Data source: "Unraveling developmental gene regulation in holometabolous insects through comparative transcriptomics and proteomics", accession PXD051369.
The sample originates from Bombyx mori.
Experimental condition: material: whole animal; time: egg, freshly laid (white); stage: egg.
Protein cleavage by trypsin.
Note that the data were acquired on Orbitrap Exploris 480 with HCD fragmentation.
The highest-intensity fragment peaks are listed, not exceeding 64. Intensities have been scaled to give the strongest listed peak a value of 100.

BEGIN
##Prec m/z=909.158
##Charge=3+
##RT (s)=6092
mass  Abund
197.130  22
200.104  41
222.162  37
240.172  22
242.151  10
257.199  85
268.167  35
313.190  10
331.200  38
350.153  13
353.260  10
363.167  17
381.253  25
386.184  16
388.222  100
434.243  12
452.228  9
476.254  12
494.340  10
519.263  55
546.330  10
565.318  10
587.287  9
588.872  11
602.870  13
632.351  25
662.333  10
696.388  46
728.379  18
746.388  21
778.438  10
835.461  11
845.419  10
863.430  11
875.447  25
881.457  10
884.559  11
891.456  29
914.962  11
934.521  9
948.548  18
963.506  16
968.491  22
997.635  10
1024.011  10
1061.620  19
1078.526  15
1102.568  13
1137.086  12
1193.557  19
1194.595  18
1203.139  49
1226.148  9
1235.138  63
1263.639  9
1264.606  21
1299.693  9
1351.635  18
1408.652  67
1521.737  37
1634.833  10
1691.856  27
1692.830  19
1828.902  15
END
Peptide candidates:
  KKPVALLM[Oxidation]HGLLGSADDW[Dioxidation]LLMGPSK | 85%
Modified residues: oxidation on M8 and dioxidation on W18
Elemental formula: C122H201N31O35S2
Calculated mass: 2724.4343 Da
Bonds covered: 16 of 24
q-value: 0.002
Neutral mass: 2724.452 Da
Explained peaks: 197.130 -> internal PV; 240.172 -> b2-NH3; 257.199 -> b2; 268.167 -> internal PVA; 313.190 -> y3-H2O; 331.200 -> y3; 381.253 -> internal PVAL; 388.222 -> y4; 494.340 -> internal PVALL; 519.263 -> y5; 546.330 -> b10++; 602.870 -> b11++; 632.351 -> y6; 914.962 -> y17++; 963.506 -> y8; 1078.526 -> y9; 1137.086 -> y21++; 1193.557 -> y10; 1203.139 -> y23-CH4SO++; 1226.148 -> y23-H2O++; 1235.138 -> y23++; 1264.606 -> y11; 1351.635 -> y12; 1408.652 -> y13; 1521.737 -> y14; 1634.833 -> y15; 1691.856 -> y16; 1828.902 -> y17